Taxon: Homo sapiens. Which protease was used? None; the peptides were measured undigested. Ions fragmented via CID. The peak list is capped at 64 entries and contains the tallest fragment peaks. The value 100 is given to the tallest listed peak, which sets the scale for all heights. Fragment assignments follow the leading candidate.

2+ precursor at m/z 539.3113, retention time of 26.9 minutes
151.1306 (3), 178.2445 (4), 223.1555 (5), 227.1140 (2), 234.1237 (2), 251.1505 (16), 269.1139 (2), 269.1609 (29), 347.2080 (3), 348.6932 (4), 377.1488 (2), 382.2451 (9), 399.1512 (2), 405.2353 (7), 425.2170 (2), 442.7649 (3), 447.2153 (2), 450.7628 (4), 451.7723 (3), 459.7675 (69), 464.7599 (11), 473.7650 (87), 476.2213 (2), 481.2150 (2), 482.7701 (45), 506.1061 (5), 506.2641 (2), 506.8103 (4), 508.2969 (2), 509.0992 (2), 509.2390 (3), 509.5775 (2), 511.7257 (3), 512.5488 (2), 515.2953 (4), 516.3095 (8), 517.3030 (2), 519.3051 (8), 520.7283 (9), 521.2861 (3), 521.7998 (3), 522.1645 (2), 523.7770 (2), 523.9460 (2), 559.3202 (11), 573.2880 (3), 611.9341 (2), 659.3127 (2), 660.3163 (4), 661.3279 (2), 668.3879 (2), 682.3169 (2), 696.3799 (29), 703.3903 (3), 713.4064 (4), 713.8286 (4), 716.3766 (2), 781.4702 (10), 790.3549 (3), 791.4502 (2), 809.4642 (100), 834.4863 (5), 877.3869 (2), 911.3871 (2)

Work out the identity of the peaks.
{"269.16": "y2 +HL", "382.25": "y3 +L", "519.31": "y4 +H", "834.49": "y7 +TTI", "559.32": "b5", "696.38": "b6 +H", "348.69": "b6++", "809.46": "b7 +L", "405.24": "b7++", "473.77": "b8++ +H", "251.15": "y2-H2O", "227.11": "b2-NH3", "791.45": "b7-H2O", "464.76": "b8-H2O++", "668.39": "a6", "781.47": "a7"}

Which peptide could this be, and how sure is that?
SRTTIHLHL
ID confidence: 99%

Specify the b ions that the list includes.
b5, b6, b7 and b8.

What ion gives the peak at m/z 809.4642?
Assignment for m/z 809.4642: b7, i.e. the first 7 residues (SRTTIHL), charge 1+.

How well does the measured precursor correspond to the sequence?
The computed m/z is 539.3118; the error is therefore -1.0 ppm.

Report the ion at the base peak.
The ion at m/z 809.4642 is b7, corresponding to the first 7 residues (SRTTIHL), charge 1+.